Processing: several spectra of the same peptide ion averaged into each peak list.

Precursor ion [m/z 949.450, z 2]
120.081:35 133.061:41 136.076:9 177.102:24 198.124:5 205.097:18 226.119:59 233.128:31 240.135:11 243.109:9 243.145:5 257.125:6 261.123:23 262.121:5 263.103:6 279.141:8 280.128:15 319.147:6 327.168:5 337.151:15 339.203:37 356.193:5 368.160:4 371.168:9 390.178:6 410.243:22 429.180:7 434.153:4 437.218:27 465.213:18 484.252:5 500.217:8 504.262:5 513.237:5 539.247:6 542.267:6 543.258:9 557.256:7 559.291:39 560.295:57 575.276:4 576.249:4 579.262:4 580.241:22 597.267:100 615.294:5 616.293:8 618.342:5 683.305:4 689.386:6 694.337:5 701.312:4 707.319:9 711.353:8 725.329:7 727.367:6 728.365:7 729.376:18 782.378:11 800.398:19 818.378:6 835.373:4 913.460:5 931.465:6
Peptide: GTVSTESGVLNQQPYGFN
How sure: secure
Monoisotopic mass: 1896.8854 Da | Taxon: Escherichia coli | Stretches of unproven order: G1-E6, S7-V9, N11-Q12
Fragment matches: 120.081 is imm F, 133.061 is y1, 136.076 is imm Y, 240.135 is b3-H2O, 262.121 is y2-H2O, 263.103 is y2-NH3, 280.128 is y2, 327.168 is b4-H2O, 337.151 is y3, 356.193 is int. LNQ, 368.160 is int. YGF, 371.168 is int. NQQ, 465.213 is int. PYGF, 484.252 is int. LNQQ, 500.217 is y4, 557.256 is b6-H2O, 575.276 is b6, 580.241 is y5-NH3, 597.267 is y5, 701.312 is b8-H2O, 725.329 is y6, 800.398 is b9-H2O, 818.378 is b9, 913.460 is b10-H2O, 931.465 is b10

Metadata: Organism of origin: Escherichia coli. Fragmentation used: HCD.